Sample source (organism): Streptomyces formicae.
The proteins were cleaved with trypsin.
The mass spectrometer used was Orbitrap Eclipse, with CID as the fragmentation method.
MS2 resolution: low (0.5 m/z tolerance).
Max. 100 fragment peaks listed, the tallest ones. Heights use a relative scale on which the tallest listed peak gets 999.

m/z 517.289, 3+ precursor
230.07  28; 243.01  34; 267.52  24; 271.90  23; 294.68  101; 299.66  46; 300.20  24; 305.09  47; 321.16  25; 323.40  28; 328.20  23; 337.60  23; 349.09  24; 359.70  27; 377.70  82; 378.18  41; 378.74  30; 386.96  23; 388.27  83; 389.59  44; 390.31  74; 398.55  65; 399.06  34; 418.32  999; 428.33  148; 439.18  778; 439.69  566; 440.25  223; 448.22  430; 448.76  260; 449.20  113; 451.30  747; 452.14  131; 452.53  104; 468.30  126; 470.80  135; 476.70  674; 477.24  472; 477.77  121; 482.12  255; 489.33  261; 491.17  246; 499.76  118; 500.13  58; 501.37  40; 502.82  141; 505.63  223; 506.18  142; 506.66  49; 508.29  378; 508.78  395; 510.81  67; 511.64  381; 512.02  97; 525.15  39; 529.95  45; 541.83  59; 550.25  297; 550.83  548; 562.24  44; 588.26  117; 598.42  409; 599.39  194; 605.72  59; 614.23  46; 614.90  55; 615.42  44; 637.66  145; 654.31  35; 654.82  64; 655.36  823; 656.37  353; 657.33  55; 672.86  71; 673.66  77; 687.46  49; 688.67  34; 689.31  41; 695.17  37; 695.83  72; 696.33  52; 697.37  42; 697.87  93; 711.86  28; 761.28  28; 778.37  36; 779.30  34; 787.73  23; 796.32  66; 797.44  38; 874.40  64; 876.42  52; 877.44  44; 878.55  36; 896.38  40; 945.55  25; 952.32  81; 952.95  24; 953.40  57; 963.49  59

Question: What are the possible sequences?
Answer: [TMTpro]-M[Oxidation]DGATVGFK[TMTpro]
Confidence: 0.99

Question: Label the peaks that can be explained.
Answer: 377.70 is y4++, 428.33 is y5++, 439.18 is b6-H2O++, 448.22 is b6++, 451.30 is y1, 476.70 is b7++, 511.64 is precursor-H2O+++, 550.25 is b8++ or y8++, 598.42 is y2, 599.39 is y2 iso1, 655.36 is y3, 656.37 is y3 iso1, 796.32 is b5, 797.44 is b5 iso1, 952.32 is b7

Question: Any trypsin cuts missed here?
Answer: No site was missed.